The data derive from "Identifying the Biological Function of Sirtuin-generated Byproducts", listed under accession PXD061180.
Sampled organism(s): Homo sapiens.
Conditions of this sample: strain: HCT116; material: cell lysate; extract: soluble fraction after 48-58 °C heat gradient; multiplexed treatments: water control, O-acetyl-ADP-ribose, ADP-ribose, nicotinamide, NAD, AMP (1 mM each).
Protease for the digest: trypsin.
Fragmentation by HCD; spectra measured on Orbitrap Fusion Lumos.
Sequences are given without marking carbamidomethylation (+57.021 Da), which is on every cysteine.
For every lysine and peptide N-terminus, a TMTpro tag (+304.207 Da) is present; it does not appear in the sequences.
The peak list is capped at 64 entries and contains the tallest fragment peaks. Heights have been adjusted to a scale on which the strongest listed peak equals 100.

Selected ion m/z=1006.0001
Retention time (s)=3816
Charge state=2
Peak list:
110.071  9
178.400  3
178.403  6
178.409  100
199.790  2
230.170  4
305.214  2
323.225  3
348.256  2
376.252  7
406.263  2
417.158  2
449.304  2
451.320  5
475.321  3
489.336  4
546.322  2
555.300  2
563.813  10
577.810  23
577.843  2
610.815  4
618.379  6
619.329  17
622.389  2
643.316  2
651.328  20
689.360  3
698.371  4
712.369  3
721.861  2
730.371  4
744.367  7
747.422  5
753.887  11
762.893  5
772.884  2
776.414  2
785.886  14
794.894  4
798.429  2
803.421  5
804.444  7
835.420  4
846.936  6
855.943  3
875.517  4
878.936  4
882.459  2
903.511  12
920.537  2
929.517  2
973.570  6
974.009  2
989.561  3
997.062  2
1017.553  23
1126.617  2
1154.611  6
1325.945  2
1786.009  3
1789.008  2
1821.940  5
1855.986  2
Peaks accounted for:
376.252,b(1)
489.336,b(2)
618.379,b(3)
747.422,b(4)
804.444,b(5)
903.511,b(6)
1017.553,b(7)
1154.611,b(8)
577.810,b(8)(2+)
651.328,b(9)(2+)
744.367,b(10)(2+)
794.894,b(11)(2+)
785.886,b(11)-H2O(2+)
835.420,b(12)-H2O(2+)
878.936,b(13)-H2O(2+)
348.256,a(1)
875.517,a(6)
989.561,a(7)
1126.617,a(8)
110.071,imm H
305.214,intact tag
Putative peptide: AIEEGVNHM[+15.9949]WTVSAF - confident
Modified residues: oxidation on M9
Error: +0.7 ppm
Neutral mass: 2009.986 Da
Termini: one end was not made by the enzyme
Residues whose order the peaks leave open: V12-F15